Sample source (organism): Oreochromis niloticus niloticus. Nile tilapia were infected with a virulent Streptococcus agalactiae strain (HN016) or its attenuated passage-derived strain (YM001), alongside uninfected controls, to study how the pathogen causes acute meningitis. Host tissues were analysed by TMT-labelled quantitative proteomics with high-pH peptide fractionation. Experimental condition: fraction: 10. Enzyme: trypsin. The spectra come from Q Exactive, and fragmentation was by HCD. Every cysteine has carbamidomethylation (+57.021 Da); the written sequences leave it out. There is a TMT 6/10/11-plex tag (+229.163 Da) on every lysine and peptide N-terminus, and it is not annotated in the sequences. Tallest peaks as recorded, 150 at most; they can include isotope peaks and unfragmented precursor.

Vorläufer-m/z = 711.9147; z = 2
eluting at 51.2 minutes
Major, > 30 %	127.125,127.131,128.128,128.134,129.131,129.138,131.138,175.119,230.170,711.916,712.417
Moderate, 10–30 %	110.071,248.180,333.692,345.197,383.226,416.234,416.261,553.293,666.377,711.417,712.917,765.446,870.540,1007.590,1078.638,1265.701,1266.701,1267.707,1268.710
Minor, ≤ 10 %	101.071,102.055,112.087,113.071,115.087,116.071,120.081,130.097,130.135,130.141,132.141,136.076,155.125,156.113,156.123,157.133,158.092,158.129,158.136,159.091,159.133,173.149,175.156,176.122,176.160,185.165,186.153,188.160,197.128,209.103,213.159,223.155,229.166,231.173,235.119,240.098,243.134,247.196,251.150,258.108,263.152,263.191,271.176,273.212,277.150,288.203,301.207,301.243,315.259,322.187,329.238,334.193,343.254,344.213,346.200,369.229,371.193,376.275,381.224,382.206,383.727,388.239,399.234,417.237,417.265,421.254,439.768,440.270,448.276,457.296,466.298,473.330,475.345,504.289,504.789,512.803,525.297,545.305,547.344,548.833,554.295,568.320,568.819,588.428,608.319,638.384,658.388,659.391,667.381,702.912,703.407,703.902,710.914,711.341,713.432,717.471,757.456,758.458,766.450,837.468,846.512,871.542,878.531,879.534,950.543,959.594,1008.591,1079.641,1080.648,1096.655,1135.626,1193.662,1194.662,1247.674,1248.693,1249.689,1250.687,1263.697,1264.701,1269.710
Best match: DAHLVLEQLR
Confidence: very strong, 99%
Formula: C60[13C]4H108N17[15N]O18
Backbone bonds with an ion: 9 of 9
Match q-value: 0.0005
Taxon: Oreochromis niloticus
Observed mass: 1421.815 Da
Termini: one end was not made by the enzyme
Stretches of unproven order: none
Assigned peaks: 101.071 Imm-Q, 102.055 Imm-E, 110.071 Imm-H, 112.087 Imm-R-NH3, 127.125 reporter, 127.131 reporter, 128.128 reporter, 128.134 reporter, 129.131 reporter, 129.138 reporter, 130.135 reporter, 130.141 reporter, 131.138 reporter, 132.141 reporter iso1, 158.092 y1-NH3, 175.119 y1, 176.122 y1 iso1, 185.165 internal LV-CO, 209.103 internal AH, 213.159 internal LV, 223.155 internal HL-CO, 230.170 intact tag, 231.173 intact tag iso1, 240.098 internal EQ-H2O, 243.134 internal LE, 251.150 internal HL, 258.108 internal EQ, 271.176 y2-NH3, 288.203 y2, 322.187 internal AHL, 345.197 b1, 346.200 b1 iso1, 371.193 internal LEQ, 383.226 b5(2+), 383.727 b5(2+) iso1, 388.239 a2, 399.234 y3-NH3, 416.234 b2, 416.261 y3, 417.237 b2 iso1, 417.265 y3 iso1, 421.254 internal AHLV, 439.768 b6(2+), 440.270 b6(2+) iso1, 504.289 b7(2+), 504.789 b7(2+) iso1, 525.297 a3, 545.305 y4, 553.293 b3, 554.295 b3 iso1, 568.320 b8(2+), 568.819 b8(2+) iso1, 638.384 a4, 658.388 y5, 659.391 y5 iso1, 666.377 b4, 667.381 b4 iso1, 702.912 prec-H2O(2+), 711.916 prec(2+), 712.417 prec(2+) iso1, 712.917 prec(2+) iso2, 757.456 y6, 758.458 y6 iso1, 765.446 b5, 766.450 b5 iso1, 870.540 y7, 871.542 y7 iso1, 878.531 b6, 879.534 b6 iso1, 1078.638 y9, 1079.641 y9 iso1, 1080.648 y9 iso2, 1135.626 b8